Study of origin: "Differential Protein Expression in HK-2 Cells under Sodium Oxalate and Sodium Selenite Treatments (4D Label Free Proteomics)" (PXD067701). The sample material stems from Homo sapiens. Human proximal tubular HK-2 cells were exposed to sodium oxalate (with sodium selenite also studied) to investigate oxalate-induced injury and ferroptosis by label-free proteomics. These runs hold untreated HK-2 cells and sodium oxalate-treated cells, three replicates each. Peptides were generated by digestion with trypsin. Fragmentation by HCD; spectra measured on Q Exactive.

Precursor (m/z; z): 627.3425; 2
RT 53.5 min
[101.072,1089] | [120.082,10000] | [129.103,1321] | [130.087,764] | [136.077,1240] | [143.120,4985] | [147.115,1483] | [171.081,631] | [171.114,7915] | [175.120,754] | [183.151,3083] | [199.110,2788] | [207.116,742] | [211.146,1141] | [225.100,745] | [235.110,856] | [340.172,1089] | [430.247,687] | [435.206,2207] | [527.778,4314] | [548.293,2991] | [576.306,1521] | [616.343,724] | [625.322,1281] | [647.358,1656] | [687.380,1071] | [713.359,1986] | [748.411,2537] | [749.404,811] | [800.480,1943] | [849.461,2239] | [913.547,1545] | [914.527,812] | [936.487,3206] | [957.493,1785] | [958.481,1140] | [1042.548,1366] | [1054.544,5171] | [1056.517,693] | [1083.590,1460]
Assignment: GIFSTTVLC[Carbamidomethyl]QK
Posterior probability: 99%
Also possible: none found
Calculated monoisotopic mass: 1252.6486 Da; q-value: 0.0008; From protein: Large neutral amino acids transporter small subunit 1 (SLC7A5, Q01650); Residues: 488-498; Residues whose order the peaks leave open: G1-I2, C9-Q10
Identified fragments:
[101.072,1089] [Imm-Q] | [120.082,10000] [Imm-F] | [129.103,1321] [y1-H2O] | [130.087,764] [y1-NH3] | [136.077,1240] [unassigned] | [143.120,4985] [a2] | [147.115,1483] [y1] | [171.081,631] [unassigned] | [171.114,7915] [b2] | [175.120,754] [unassigned] | [183.151,3083] [unassigned] | [199.110,2788] [unassigned] | [207.116,742] [internal-FS-CO] | [211.146,1141] [unassigned] | [225.100,745] [unassigned] | [235.110,856] [internal-FS] | [340.172,1089] [unassigned] | [430.247,687] [unassigned] | [435.206,2207] [y3] | [527.778,4314] [unassigned] | [548.293,2991] [y4] | [576.306,1521] [unassigned] | [616.343,724] [unassigned] | [625.322,1281] [unassigned] | [647.358,1656] [y5] | [687.380,1071] [unassigned] | [713.359,1986] [unassigned] | [748.411,2537] [y6] | [749.404,811] [unassigned] | [800.480,1943] [unassigned] | [849.461,2239] [y7] | [913.547,1545] [unassigned] | [914.527,812] [unassigned] | [936.487,3206] [y8] | [957.493,1785] [unassigned] | [958.481,1140] [unassigned] | [1042.548,1366] [unassigned] | [1054.544,5171] [unassigned] | [1056.517,693] [unassigned] | [1083.590,1460] [unassigned]